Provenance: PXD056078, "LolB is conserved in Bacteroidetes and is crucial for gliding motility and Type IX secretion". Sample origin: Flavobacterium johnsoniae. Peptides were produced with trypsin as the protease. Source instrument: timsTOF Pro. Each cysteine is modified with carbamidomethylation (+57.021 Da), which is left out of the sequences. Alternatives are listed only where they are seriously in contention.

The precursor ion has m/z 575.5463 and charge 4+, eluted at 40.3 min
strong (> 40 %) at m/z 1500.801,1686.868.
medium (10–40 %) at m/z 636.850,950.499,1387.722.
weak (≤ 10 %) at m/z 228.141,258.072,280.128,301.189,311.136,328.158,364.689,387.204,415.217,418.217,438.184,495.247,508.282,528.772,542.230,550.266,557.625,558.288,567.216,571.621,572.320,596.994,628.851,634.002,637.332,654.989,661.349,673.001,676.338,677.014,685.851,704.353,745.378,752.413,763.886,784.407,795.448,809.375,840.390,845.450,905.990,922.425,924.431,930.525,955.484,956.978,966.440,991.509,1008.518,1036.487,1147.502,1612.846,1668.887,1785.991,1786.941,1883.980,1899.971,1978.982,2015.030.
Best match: GDINNVWLDEGKRPFWAGPK [probable, 90%]
Mods: none
Molecular formula: C106H155N29O29
Cleavages seen: 7 of 19
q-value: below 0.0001
Marked peaks: 301.189 y3, 572.320 y10++, 636.850 y11++, 1387.722 y12, 1500.801 y13, 1686.868 y14, 1899.971 y16, 950.499 y16++, 634.002 y16+++, 685.851 y12-NH3++, 1668.887 y14-H2O, 955.484 b16-H2O++